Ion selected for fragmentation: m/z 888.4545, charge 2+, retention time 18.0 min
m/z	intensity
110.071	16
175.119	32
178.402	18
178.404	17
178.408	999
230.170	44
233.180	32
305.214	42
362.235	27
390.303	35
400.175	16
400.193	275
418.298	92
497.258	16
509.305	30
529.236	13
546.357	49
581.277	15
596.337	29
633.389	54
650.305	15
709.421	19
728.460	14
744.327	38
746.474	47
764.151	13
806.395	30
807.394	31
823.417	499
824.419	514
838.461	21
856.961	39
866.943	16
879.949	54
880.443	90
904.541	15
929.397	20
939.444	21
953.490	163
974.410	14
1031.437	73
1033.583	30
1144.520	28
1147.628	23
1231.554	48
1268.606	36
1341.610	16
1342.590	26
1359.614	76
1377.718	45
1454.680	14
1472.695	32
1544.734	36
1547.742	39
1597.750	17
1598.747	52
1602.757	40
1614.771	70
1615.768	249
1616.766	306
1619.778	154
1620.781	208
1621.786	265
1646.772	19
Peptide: (+304.21)-GFSLEDPQTHANR (0.99)
PTMs: a TMTpro tag on the N-terminus | Error: +1.2 ppm | Matched intensity: 27% | Backbone bonds with an ion: 8 of 12 | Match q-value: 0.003 | Species: Homo sapiens | Residues the ladder does not order: P7-T9, H10-N12
Peaks accounted for: 110.071 -> immonium H, 175.119 -> y1, 305.214 -> whole tag, 362.235 -> b1, 497.258 -> y4, 509.305 -> b2, 581.277 -> y5-NH3, 596.337 -> b3, 709.421 -> b4, 806.395 -> y7-NH3, 807.394 -> y7-NH3 isotope, 823.417 -> y7, 824.419 -> y7 isotope, 838.461 -> b5, 953.490 -> b6

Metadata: Species sampled: Homo sapiens. Recorded for this sample: strain: HCT116; material: cell lysate; extract: soluble fraction after 48-58 °C heat gradient; multiplexed treatments: water control, O-acetyl-ADP-ribose, ADP-ribose, nicotinamide, NAD, AMP (1 mM each). Proteins were subjected to digestion with trypsin. How were the spectra acquired? On Orbitrap Fusion Lumos, using HCD.